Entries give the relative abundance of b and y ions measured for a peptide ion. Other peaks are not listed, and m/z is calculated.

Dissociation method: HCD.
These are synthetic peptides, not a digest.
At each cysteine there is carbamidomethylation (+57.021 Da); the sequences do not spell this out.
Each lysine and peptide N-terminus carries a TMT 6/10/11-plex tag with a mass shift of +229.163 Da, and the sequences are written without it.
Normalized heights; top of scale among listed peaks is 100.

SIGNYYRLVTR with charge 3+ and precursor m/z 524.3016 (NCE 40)
175.119 [81] <y1>
244.663 [1] <y4(2+)>
276.167 [16] <y2>
317.202 [25] <b1>
322.714 [2] <y5(2+)>
375.235 [24] <y3>
404.245 [3] <y6(2+)>
430.286 [28] <b2>
485.777 [4] <y7(2+)>
487.308 [48] <b3>
488.319 [55] <y4>
542.293 [44] <b7(2+)>
542.799 [21] <y8(2+)>
571.309 [12] <y9(2+)>
598.835 [13] <b8(2+)>
601.351 [100] <b4>
627.851 [11] <y10(2+)>
648.369 [12] <b9(2+)>
698.893 [18] <b10(2+)>
764.414 [33] <b5>
927.477 [8] <b6>
1083.578 [1] <b7>
1141.611 [2] <y9>
1196.662 [4] <b8>

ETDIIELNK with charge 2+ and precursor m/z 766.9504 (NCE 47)
359.213 [23] <b1>
376.276 [14] <y1>
460.260 [8] <b2>
490.319 [9] <y2>
575.287 [100] <b3>
603.403 [6] <y3>
688.371 [21] <b4>
732.445 [4] <y4>
801.456 [8] <b5>
845.529 [2] <y5>
930.498 [6] <b6>

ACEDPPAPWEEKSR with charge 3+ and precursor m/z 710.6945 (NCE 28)
301.207 [1] <b1>
310.208 [1] <y3(2+)>
580.817 [4] <y7(2+)>
590.281 [1] <b3>
616.335 [1] <y8(2+)>
664.862 [4] <y9(2+)>
705.307 [53] <b4>
713.388 [100] <y10(2+)>
970.450 [1] <b7>

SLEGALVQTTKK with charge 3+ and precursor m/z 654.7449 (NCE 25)
317.202 [37] <b1>
367.270 [13] <y2(2+)>
376.276 [58] <y1>
417.794 [24] <y3(2+)>
430.286 [23] <b2>
468.318 [41] <y4(2+)>
532.347 [65] <y5(2+)>
559.329 [58] <b3>
581.882 [50] <y6(2+)>
616.350 [7] <b4>
638.424 [26] <y7(2+)>
673.942 [12] <y8(2+)>
687.387 [45] <b5>
702.453 [100] <y9(2+)>
733.534 [19] <y2>
766.974 [49] <y10(2+)>
793.980 [54] <b11(2+)>
800.472 [64] <b6>
823.516 [57] <y11(2+)>
834.581 [19] <y3>
899.540 [39] <b7>
935.629 [32] <y4>
1027.599 [12] <b8>
1063.688 [29] <y5>
1162.756 [7] <y6>

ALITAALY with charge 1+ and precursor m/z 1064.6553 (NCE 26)
301.207 [6] <b1>
414.291 [18] <b2>
527.375 [41] <b3>
628.423 [32] <b4>
699.460 [50] <b5>
770.497 [100] <b6>
883.581 [94] <b7>

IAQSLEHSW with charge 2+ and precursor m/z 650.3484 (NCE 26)
205.097 [2] <y1>
292.129 [15] <y2>
343.254 [6] <b1>
414.291 [2] <b2>
429.188 [20] <y3>
504.787 [96] <b7(2+)>
542.350 [4] <b3>
548.303 [100] <b8(2+)>
558.231 [4] <y4>
629.382 [10] <b4>
742.466 [18] <b5>
758.347 [2] <y6>
871.509 [94] <b6>
957.442 [4] <y8>
1008.568 [15] <b7>

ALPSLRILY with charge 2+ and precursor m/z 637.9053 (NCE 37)
182.081 [5] <y1>
295.165 [9] <y2>
301.207 [64] <b1>
408.249 [1] <y3>
414.291 [70] <b2>
434.284 [71] <b6(2+)>
490.826 [14] <b7(2+)>
511.344 [2] <b3>
547.368 [19] <b8(2+)>
564.350 [4] <y4>
598.376 [44] <b4>
677.434 [4] <y5>
711.460 [20] <b5>
764.466 [6] <y6>
861.519 [100] <y7>
974.603 [38] <y8>

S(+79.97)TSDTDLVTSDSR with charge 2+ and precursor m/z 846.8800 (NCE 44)
175.119 [25] <y1>
262.151 [100] <y2>
377.178 [3] <y3>
397.169 [3] <b1>
464.210 [3] <y4>
565.258 [4] <y5>
664.326 [2] <y6>
700.275 [1] <b4>
777.410 [14] <y7>
892.437 [1] <y8>
916.350 [3] <b6>
993.485 [5] <y9>

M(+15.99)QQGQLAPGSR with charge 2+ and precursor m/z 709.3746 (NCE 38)
175.119 [56] <y1>
262.151 [5] <y2>
319.172 [6] <y3>
377.206 [21] <b1>
416.225 [100] <y4>
487.262 [38] <y5>
505.264 [7] <b2>
600.346 [21] <y6>
633.323 [9] <b3>
690.344 [6] <b4>
728.405 [7] <y7>
785.426 [33] <y8>
818.403 [17] <b5>
913.485 [25] <y9>
931.487 [12] <b6>
1002.524 [16] <b7>
1041.544 [32] <y10>

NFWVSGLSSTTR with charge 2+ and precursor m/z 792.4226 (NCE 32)
175.119 [60] <y1>
276.167 [11] <y2>
344.213 [100] <b1>
464.246 [4] <y4>
491.282 [82] <b2>
551.278 [13] <y5>
664.362 [7] <y6>
677.361 [79] <b3>
721.384 [23] <y7>
776.429 [57] <b4>
808.416 [67] <y8>
863.461 [27] <b5>
907.484 [60] <y9>
920.483 [37] <b6>
1033.567 [25] <b7>
1093.564 [70] <y10>
1120.599 [13] <b8>
1207.631 [9] <b9>
1240.632 [46] <y11>
1308.679 [5] <b10>
1409.726 [19] <b11>